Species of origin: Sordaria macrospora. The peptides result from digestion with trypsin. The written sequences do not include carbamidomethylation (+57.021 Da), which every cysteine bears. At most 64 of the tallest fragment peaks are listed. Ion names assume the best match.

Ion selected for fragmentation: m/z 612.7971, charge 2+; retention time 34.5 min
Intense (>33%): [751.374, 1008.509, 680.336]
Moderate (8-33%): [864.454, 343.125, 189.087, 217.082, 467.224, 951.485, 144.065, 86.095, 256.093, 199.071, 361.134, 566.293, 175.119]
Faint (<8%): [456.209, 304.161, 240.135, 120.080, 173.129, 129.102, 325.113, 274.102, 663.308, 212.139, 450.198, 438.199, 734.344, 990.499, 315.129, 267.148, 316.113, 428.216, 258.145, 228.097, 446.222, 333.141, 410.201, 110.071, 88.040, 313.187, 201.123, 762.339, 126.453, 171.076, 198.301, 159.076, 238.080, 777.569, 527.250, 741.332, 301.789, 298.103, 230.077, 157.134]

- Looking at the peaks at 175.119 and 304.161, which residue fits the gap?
  Gap 129.042: glutamate (E), residue mass 129.043.

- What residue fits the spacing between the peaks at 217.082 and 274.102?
  A gap of 57.020 fits glycine (G), residue mass 57.021.

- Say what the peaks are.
  175.119 (y1 +R), 304.161 (y2 +E), 467.224 (y3 +Y), 566.293 (y4 +V), 680.336 (y5 +N), 751.374 (y6 +A), 864.454 (y7 +I), 951.485 (y8 +S), 1008.509 (y9 +G), 217.082 (b2 +DT), 274.102 (b3 +G), 361.134 (b4 +S), 450.198 (y3-NH3), 663.308 (y5-NH3), 734.344 (y6-NH3), 990.499 (y9-H2O), 199.071 (b2-H2O), 256.093 (b3-H2O), 343.125 (b4-H2O), 456.209 (b5-H2O), 527.250 (b6-H2O), 741.332 (b8-NH3), 88.040 (a1), 189.087 (a2), 333.141 (a4), 159.076 (internal TG), 173.129 (internal SI-CO), 201.123 (internal SI), 240.135 (internal GSI-H2O), 258.145 (internal GSI), 86.095 (imm L/I)

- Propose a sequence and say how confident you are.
    DTGSIANVYER [very high]

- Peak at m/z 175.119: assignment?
  The peak at m/z 175.119 is assigned to y1, which represents the last residue (R), charge 1+.

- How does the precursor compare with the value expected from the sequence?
  Compared with the calculated m/z (612.7964), the error amounts to +1.2 ppm.

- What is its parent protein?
  Amidohydrolase-related domain-containing protein (SMACR_05765, A0A8S8ZPP5), residues 40 to 50.